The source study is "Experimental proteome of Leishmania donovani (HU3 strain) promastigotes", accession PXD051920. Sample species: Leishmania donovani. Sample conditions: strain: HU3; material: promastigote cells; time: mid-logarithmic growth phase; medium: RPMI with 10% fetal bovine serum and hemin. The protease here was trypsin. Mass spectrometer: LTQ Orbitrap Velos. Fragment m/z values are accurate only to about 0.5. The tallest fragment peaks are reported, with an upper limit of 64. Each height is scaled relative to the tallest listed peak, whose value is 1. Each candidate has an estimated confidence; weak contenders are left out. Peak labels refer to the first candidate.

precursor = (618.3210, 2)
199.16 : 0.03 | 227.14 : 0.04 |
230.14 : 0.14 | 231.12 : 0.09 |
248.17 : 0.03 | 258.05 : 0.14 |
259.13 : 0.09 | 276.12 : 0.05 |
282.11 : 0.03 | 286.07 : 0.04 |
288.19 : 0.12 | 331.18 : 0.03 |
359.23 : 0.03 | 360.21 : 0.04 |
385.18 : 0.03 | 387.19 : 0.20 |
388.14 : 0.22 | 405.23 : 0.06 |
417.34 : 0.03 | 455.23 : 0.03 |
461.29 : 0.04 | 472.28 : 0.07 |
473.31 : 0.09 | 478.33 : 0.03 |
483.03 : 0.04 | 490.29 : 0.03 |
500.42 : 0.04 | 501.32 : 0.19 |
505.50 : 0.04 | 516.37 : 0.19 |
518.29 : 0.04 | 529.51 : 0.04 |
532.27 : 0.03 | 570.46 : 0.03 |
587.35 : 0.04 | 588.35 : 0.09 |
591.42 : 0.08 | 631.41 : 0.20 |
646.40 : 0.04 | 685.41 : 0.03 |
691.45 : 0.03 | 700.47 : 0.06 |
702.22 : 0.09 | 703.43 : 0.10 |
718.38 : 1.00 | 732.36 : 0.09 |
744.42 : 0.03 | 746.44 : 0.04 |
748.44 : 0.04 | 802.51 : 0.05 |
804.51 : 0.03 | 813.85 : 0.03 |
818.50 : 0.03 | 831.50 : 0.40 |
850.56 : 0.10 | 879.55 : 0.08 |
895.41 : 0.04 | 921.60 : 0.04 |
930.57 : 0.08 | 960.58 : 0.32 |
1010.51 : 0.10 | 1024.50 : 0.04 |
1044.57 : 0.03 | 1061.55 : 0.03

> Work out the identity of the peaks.
y2+ +LR 288.19, y4+ +EV 516.37, y5+ +D 631.41, y6+ +S 718.38, y7+ +I 831.50, y8+ +E 960.58, b2+ +QF 276.12, b3+ +E 405.23, b4+ +I 518.29, b9+ 1061.55, y6-H2O+ 700.47, b2-H2O+ 258.05, b3-H2O+ 387.19, b3-NH3+ 388.14, b4-H2O+ 500.42, b4-NH3+ 501.32, b5-H2O+ 587.35, b5-NH3+ 588.35, b6-NH3+ 703.43, b8-H2O+ 930.57, b9-NH3+ 1044.57, a2+ 248.17, a4+ 490.29

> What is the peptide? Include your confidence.
QFEISDEVLR, 99%

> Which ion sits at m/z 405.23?
The ion observed at m/z 405.23 is b3+. It represents the first 3 residues (QFE), charge 1+.